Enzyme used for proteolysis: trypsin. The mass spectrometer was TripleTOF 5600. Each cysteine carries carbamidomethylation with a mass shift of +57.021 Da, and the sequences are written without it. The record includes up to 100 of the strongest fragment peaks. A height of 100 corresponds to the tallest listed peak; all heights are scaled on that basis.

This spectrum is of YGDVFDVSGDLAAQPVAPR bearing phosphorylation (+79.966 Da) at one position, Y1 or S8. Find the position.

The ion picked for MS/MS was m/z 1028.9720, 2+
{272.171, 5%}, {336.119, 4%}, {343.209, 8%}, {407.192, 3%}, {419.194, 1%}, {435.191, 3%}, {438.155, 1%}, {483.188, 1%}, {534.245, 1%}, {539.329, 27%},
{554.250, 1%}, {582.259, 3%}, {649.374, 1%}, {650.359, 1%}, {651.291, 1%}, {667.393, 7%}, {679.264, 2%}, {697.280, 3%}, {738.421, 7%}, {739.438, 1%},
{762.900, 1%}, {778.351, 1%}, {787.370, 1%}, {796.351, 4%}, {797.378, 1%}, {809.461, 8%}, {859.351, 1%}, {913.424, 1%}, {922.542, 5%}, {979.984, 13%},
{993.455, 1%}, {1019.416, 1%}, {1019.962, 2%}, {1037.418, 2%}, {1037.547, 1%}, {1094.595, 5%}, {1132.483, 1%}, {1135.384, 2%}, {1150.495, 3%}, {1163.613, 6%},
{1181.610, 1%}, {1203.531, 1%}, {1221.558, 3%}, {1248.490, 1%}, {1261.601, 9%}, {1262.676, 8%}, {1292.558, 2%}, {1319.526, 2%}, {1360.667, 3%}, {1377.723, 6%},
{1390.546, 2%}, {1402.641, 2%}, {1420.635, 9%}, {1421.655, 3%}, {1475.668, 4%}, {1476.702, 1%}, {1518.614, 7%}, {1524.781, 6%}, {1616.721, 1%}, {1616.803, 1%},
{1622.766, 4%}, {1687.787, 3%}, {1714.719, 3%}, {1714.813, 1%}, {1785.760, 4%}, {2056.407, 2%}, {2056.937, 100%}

For b3 at 336.119, y12 at 1261.601 and y14 at 1475.668, S8 gives a match and placement on Y1 gives none. Answer: S8 (YGDVFDVS[Phospho]GDLAAQPVAPR).

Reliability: 0.99
Peak annotations:
272.171	y2
336.119	b3
343.209	y3
407.192	a4
419.194	internal GDVF
435.191	b4
539.329	y5
582.259	b5
650.359	y6-NH3
667.393	y6
679.264	b6-H2O
697.280	b6
738.421	y7
762.900	y15-H3PO4++
778.351	b7-H2O
796.351	b7
809.461	y8
922.542	y9
979.984	parent-H3PO4++
1019.962	parent-H2O++
1037.418	b10-H3PO4
1094.595	y11
1135.384	b10
1150.495	b11-H3PO4
1163.613	y12-H3PO4
1221.558	b12-H3PO4
1248.490	b11
1261.601	y12
1262.676	y13-H3PO4
1292.558	b13-H3PO4
1319.526	b12
1360.667	y13
1377.723	y14-H3PO4
1390.546	b13
1420.635	b14-H3PO4
1475.668	y14
1518.614	b14
1524.781	y15-H3PO4
1622.766	y15
1687.787	b17-H3PO4
1714.719	b16
1785.760	b17
2056.937	parent